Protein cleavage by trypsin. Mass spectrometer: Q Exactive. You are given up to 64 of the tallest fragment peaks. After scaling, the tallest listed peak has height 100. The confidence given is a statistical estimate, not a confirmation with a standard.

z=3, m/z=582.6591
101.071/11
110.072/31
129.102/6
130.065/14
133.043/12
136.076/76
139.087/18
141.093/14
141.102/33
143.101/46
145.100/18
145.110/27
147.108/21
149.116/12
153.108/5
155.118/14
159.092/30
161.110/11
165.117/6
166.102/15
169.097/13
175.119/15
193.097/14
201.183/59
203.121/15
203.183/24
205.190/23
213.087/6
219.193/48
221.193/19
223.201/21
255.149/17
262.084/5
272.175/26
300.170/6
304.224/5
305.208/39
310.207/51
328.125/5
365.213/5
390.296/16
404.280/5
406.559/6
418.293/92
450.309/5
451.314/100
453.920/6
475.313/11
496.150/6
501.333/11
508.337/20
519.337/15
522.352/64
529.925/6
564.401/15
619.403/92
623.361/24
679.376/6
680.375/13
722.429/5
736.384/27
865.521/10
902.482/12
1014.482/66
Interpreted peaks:
y1 +K[iTRAQ8plex]	451.314
y2 +A	522.352
y3 +P	619.403
y3^2	310.207
b1 +[iTRAQ8plex]-I	418.293
b2 +T	519.337
b3 +C[Carbamidomethyl]	679.376
b4 +G	736.384
b6 +YD	1014.482
b2-18	501.333
a1	390.296
PA-28 internal	141.102
PA internal	169.097
TC[Carbamidomethyl] internal	262.084
imm C(cam)	133.043
imm Y	136.076
cleaved tag	305.208
Rank 1: [iTRAQ8plex]-ITC[Carbamidomethyl]GYDLPAK[iTRAQ8plex]
Certainty: 0.99
Modified residues: an iTRAQ 8-plex tag on the N-terminus, carbamidomethylation on C3 and an iTRAQ 8-plex tag on K10; Monoisotopic mass: 1744.9643 Da; Precursor mass error: -5.1 ppm; Matched intensity: 49%; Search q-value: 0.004; Residues the ladder does not order: Y5-D6